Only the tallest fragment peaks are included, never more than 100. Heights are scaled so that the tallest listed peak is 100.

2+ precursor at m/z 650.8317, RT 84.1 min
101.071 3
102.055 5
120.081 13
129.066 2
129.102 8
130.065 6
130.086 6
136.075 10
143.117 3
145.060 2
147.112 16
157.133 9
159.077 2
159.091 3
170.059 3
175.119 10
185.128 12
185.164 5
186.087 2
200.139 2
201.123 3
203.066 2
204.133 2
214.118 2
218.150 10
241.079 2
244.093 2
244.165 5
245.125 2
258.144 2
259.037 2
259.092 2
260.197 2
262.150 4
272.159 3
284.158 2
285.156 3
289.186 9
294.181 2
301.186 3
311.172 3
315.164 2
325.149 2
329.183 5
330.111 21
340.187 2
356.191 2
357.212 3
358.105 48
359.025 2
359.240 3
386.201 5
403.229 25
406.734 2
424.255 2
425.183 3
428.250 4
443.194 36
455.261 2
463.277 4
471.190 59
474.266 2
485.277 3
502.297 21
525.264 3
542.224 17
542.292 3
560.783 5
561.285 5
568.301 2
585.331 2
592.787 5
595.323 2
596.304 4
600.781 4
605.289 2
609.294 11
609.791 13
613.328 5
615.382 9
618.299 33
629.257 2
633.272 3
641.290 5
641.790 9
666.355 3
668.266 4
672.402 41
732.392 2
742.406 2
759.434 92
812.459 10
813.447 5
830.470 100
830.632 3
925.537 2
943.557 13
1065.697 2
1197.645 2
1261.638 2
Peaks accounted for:
- 147.112: y1
- 218.150: y2
- 289.186: y3
- 403.229: y4
- 502.297: y5
- 615.382: y6
- 672.402: y7
- 759.434: y8
- 830.470: y9
- 943.557: y10
- 259.037: b2
- 358.105: b3
- 471.190: b4
- 542.224: b5
- 629.257: b6
- 129.102: y1-H2O
- 130.086: y1-NH3
- 200.139: y2-H2O
- 201.123: y2-NH3
- 272.159: y3-NH3
- 386.201: y4-NH3
- 742.406: y8-NH3
- 812.459: y9-H2O
- 813.447: y9-NH3
- 406.734: y9-H2O++
- 925.537: y10-H2O
- 463.277: y10-H2O++
- 668.266: b7-H2O
- 330.111: a3
- 443.194: a4
- 145.060: internal SG
- 157.133: internal IA-CO
- 159.077: internal AS
- 185.128: internal IA
- 186.087: internal NA
- 214.118: internal VN
- 258.144: internal SGI
- 285.156: internal VNA
- 329.183: internal IASG
- 356.191: internal VNAA
- 357.212: internal SGIV
Hits:
#1 C(+39.99)DVIASGIVNAAK	0.65
#2 something else	0.35
Precursor neutral mass: 1299.649 Da

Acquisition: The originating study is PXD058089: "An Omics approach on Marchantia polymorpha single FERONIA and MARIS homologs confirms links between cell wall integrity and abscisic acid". This sample is of Marchantia polymorpha origin. The sample: run type: fraction series; material: thallus with rhizoids; pooled conditions: Tak-1, Tak-2, Mpfer-1, Mpmri-1; extract: strong cation exchange fractionation; fraction: SCX fraction 5. Proteolysis: trypsin. Fragment spectra were generated by HCD and measured on Q Exactive Plus.